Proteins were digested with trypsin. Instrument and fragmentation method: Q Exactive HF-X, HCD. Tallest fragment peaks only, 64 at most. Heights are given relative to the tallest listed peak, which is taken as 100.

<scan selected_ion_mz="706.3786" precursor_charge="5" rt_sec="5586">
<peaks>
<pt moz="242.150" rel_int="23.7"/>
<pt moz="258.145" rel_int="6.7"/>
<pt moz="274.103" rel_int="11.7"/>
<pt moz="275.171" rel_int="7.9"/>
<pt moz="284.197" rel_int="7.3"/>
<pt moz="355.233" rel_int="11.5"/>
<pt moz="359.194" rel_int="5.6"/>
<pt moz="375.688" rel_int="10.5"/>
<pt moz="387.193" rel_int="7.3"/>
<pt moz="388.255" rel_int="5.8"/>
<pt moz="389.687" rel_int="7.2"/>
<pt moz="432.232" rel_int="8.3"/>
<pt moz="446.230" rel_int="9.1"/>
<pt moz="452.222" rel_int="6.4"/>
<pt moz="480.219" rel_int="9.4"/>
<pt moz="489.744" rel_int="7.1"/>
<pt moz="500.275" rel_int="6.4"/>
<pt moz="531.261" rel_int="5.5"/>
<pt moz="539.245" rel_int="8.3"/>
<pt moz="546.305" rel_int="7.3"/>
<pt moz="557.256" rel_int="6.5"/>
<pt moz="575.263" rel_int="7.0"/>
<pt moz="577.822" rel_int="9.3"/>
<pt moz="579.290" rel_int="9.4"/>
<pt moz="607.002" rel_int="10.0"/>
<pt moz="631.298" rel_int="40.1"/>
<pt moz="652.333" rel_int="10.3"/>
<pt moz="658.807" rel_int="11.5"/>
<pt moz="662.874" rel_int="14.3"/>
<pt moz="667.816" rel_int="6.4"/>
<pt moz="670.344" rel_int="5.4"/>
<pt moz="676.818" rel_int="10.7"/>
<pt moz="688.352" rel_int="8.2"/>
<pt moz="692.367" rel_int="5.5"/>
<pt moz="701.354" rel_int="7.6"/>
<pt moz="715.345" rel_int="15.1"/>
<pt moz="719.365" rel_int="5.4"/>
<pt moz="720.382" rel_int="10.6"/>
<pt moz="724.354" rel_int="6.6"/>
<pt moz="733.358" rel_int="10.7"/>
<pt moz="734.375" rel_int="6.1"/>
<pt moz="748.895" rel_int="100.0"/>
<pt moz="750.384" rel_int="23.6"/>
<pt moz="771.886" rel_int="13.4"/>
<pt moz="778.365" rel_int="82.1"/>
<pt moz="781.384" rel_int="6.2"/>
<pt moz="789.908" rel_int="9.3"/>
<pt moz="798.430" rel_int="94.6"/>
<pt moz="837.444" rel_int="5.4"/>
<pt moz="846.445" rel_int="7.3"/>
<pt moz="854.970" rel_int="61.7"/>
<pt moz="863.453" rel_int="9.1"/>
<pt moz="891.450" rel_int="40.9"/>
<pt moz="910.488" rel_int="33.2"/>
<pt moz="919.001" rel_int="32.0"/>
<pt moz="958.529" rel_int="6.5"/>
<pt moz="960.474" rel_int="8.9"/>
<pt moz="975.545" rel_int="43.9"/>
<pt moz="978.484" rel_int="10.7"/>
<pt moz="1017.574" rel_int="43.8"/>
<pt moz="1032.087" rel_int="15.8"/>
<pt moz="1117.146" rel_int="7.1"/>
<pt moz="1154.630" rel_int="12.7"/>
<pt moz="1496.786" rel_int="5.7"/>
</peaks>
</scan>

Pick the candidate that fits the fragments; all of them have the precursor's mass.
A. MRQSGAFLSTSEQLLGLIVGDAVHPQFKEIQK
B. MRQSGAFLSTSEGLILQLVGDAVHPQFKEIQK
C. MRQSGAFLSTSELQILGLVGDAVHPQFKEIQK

B: MRQSGAFLSTSEGLILQLVGDAVHPQFKEIQK.

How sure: 99%
Marked peaks:
  242.150 internal LQ
  258.145 y2-NH3
  274.103 internal SEG
  275.171 y2
  284.197 internal GLI
  355.233 internal ILQ
  388.255 y3
  389.687 b7 2+
  446.230 b8 2+
  489.744 b9 2+
  500.275 y4-NH3
  531.261 b10-H2O 2+
  577.822 y9 2+
  631.298 b6
  662.874 y11 2+
  667.816 b13-H2O 2+
  676.818 b13 2+
  720.382 y12 2+
  724.354 b14-H2O 2+
  733.358 b14 2+
  748.895 y13 2+
  778.365 b7
  781.384 b15-NH3 2+
  789.908 b15 2+
  798.430 y14 2+
  837.444 b16-H2O 2+
  846.445 b16 2+
  854.970 y15 2+
  863.453 a8
  891.450 b8
  919.001 y16 2+
  960.474 b9-H2O
  975.545 y17 2+
  978.484 b9
  1017.574 y8
  1032.087 y18 2+
  1117.146 y20 2+
  1154.630 y9
  1496.786 y13